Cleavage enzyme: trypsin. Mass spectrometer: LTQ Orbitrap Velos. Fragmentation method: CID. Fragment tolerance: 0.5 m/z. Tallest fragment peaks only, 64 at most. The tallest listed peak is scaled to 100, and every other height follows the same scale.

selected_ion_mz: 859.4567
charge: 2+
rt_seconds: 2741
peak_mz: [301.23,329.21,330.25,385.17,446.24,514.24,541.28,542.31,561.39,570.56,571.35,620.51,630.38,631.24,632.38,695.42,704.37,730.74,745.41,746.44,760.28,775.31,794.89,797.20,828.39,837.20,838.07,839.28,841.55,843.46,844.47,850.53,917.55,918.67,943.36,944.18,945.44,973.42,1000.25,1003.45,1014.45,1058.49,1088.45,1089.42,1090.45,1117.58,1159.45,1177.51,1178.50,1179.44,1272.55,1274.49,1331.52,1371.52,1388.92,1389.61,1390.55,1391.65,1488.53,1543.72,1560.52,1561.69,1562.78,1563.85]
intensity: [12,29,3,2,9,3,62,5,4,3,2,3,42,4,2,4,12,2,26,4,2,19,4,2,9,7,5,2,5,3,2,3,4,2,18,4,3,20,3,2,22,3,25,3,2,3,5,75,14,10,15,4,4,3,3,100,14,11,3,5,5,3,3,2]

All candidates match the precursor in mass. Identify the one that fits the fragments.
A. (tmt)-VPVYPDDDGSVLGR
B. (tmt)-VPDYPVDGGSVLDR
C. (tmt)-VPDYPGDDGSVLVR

Candidate C, (tmt)-VPDYPGDDGSVLVR. Matched b and y ions stand at 5 for A, 9 for B and 14 for C.

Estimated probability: 99%
Fragment matches:
y13+ 1389.61
y11+ 1177.51
b3+ 541.28
y6+ 630.38
b1+ 329.21
y7+ 745.41
b8+ 1088.45
y10+ 1014.45
b7+ 973.42
y11+ isotope 1178.50
y13+ isotope 1390.55
a1+ 301.23
b4+ 704.37
b13+ 1543.72
y11-H2O+ 1159.45
b3+ isotope 542.31
y9+ 917.55
y6+ isotope 631.24
y13++ 695.42
y7+ isotope 746.44
b11+ 1331.52
y12-H2O+ 1274.49
prec-H2O++ 850.53
y13-H2O+ 1371.52
b8+ isotope 1089.42
a7+ 945.44
y8-NH3+ 843.46
y9+ isotope 918.67
y8-NH3+ isotope 844.47